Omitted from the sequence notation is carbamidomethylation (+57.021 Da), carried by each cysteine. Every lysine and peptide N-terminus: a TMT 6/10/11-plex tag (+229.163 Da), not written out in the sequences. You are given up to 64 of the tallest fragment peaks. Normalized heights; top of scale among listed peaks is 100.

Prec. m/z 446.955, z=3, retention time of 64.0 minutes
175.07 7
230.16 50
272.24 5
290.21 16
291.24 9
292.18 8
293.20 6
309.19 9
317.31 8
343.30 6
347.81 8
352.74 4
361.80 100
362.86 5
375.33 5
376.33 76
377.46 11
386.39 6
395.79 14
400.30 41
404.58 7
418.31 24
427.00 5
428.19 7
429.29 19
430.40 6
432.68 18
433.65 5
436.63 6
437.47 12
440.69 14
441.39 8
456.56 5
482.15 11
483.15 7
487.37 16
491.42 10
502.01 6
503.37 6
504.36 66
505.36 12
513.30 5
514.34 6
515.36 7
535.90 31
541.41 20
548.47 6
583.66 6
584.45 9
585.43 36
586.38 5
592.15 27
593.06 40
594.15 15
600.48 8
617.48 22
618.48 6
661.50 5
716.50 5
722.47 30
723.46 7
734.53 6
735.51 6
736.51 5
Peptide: LIEHLQK
Confidence: 99%
Other contenders: nothing close
Elemental formula: C56[13C]8H109N13[15N]2O15; Explained intensity: 43%; Cleavages seen: 5 of 6; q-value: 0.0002; Protein match: Recombination protein RecR (recR, Q31NH0); Location: 11-17; Organism: Synechococcus elongatus; Measured neutral mass: 1337.843 Da
Interpreted peaks: 376.33 [y1], 504.36 [y2], 617.48 [y3], 343.30 [b1], 585.43 [b3], 722.47 [b4], 361.80 [b4²⁺], 418.31 [b5²⁺], 487.37 [y2-NH3], 377.46 [y1 13C], 505.36 [y2 13C], 586.38 [b3 13C], 618.48 [y3 13C], 723.46 [b4 13C]

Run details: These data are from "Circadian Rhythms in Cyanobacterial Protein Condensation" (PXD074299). Origin (species): Synechococcus elongatus PCC 7942 = FACHB-805. The sample: strain: PCC 7942; time: dusk; extract: insoluble pellet fraction. The protease used was trypsin. Run on Orbitrap Fusion Lumos, fragmented with CID. Fragments were measured at unit resolution, so match them within 0.5 m/z.